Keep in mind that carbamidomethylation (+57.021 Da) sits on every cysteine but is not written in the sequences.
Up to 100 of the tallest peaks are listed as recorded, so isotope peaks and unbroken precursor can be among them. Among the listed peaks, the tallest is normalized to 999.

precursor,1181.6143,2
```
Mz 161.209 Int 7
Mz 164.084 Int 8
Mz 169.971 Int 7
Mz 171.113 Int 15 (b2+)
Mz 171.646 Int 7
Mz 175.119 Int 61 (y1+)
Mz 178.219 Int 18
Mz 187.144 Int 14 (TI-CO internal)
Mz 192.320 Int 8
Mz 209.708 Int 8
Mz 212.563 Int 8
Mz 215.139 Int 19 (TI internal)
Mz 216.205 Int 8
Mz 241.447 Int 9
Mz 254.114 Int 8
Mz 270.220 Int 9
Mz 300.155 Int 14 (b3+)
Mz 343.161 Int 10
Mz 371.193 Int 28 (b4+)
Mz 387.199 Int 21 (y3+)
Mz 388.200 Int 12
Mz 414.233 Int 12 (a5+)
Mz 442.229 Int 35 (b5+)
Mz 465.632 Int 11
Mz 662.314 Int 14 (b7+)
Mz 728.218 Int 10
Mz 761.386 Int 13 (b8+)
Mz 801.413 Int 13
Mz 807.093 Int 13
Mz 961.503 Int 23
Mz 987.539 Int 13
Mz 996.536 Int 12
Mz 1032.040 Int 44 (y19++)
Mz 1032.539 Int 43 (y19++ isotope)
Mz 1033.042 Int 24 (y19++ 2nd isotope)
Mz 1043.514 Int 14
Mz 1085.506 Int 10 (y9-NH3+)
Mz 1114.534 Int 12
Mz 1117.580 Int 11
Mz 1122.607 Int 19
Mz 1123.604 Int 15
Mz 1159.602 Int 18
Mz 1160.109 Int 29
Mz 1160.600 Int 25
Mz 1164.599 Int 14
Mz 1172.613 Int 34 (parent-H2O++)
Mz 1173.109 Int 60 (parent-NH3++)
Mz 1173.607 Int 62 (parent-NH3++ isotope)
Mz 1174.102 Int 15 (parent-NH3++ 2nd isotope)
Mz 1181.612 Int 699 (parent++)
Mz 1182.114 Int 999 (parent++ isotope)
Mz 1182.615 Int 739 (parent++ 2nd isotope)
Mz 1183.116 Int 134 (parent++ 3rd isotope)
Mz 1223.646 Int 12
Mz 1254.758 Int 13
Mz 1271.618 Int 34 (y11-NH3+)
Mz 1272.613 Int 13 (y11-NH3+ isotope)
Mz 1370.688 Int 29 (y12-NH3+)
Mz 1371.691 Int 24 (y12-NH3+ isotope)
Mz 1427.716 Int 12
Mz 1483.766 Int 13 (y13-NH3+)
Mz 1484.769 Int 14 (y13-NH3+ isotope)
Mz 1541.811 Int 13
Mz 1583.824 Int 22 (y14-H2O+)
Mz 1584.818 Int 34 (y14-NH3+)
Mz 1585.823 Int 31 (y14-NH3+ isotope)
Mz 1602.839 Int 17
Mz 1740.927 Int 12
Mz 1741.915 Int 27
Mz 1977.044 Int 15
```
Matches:
1) AVEAAYGVTIVSVNTMNVRPDR - probable
Modified residues: none | Molecular formula: C101H168N30O33S | Mass error: +1.3 ppm | Explained intensity: 87% | Bonds covered: 8 of 21 | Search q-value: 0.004 | Precursor neutral mass: 2361.214 Da

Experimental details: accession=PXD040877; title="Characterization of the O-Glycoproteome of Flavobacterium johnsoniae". Species of origin: Flavobacterium johnsoniae UW101. Recorded for this sample: strain: UW101; extract: SDS-PAGE gel bands, trypsin digest. Proteins were proteolysed with trypsin. Spectrometer: Orbitrap Fusion Lumos.